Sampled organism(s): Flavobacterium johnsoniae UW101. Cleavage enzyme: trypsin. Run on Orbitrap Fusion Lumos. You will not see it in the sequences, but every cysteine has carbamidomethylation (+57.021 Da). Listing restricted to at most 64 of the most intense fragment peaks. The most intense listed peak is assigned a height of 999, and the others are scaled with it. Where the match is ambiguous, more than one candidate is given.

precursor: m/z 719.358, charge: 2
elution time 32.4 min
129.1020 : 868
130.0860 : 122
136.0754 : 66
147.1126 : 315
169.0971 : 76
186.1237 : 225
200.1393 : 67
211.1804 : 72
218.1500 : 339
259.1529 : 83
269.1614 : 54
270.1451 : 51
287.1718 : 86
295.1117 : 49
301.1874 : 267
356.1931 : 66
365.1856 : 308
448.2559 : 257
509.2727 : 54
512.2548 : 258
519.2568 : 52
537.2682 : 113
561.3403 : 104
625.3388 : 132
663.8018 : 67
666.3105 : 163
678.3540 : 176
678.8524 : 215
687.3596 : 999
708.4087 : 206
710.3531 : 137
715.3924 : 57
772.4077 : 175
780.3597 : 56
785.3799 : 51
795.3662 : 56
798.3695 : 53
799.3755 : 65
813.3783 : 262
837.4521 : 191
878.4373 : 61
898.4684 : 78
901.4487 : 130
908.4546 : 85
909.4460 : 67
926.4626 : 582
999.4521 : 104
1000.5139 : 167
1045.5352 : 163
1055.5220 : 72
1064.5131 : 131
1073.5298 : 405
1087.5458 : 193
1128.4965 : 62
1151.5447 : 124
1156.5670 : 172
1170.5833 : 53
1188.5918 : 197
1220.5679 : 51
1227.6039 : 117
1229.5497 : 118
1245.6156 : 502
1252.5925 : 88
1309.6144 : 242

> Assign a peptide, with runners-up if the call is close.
{"KGTSYEFLFM(ox)AK": "99%"}

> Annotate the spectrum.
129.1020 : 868 y(1)-H2O+
130.0860 : 122 y(1)-NH3+
136.0754 : 66 immonium Y
147.1126 : 315 y(1)+
169.0971 : 76 b(2)-NH3+
186.1237 : 225 b(2)+
200.1393 : 67 y(2)-H2O+
211.1804 : 72 unassigned
218.1500 : 339 y(2)+
259.1529 : 83 unassigned
269.1614 : 54 b(3)-H2O+
270.1451 : 51 b(3)-NH3+
287.1718 : 86 b(3)+
295.1117 : 49 int(FM(ox))
301.1874 : 267 y(3)-CH4SO+
356.1931 : 66 b(4)-H2O+
365.1856 : 308 y(3)+
448.2559 : 257 y(4)-CH4SO+
509.2727 : 54 a(5)+
512.2548 : 258 y(4)+
519.2568 : 52 b(5)-H2O+
537.2682 : 113 b(5)+
561.3403 : 104 y(5)-CH4SO+
625.3388 : 132 y(5)+
663.8018 : 67 unassigned
666.3105 : 163 b(6)+
678.3540 : 176 unassigned
678.8524 : 215 unassigned
687.3596 : 999 p-CH4SO++
708.4087 : 206 y(6)-CH4SO+
710.3531 : 137 p-H2O++
715.3924 : 57 unassigned
772.4077 : 175 y(6)+
780.3597 : 56 unassigned
785.3799 : 51 a(7)+
795.3662 : 56 b(7)-H2O+
798.3695 : 53 unassigned
799.3755 : 65 unassigned
813.3783 : 262 b(7)+
837.4521 : 191 y(7)-CH4SO+
878.4373 : 61 unassigned
898.4684 : 78 a(8)+
901.4487 : 130 y(7)+
908.4546 : 85 b(8)-H2O+
909.4460 : 67 unassigned
926.4626 : 582 b(8)+
999.4521 : 104 unassigned
1000.5139 : 167 y(8)-CH4SO+
1045.5352 : 163 a(9)+
1055.5220 : 72 b(9)-H2O+
1064.5131 : 131 y(8)+
1073.5298 : 405 b(9)+
1087.5458 : 193 y(9)-CH4SO+
1128.4965 : 62 unassigned
1151.5447 : 124 y(9)+
1156.5670 : 172 b(10)-CH4SO+
1170.5833 : 53 unassigned
1188.5918 : 197 y(10)-CH4SO+
1220.5679 : 51 b(10)+
1227.6039 : 117 b(11)-CH4SO+
1229.5497 : 118 unassigned
1245.6156 : 502 y(11)-CH4SO+
1252.5925 : 88 y(10)+
1309.6144 : 242 y(11)+

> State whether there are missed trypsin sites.
1 skipped, after K1.

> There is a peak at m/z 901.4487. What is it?
m/z 901.4487 corresponds to y(7)+, i.e. the last 7 residues (EFLFMAK), charge 1+.

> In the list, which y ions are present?
y1, y2, y3, y4, y5, y6, y7, y8, y9, y10 and y11.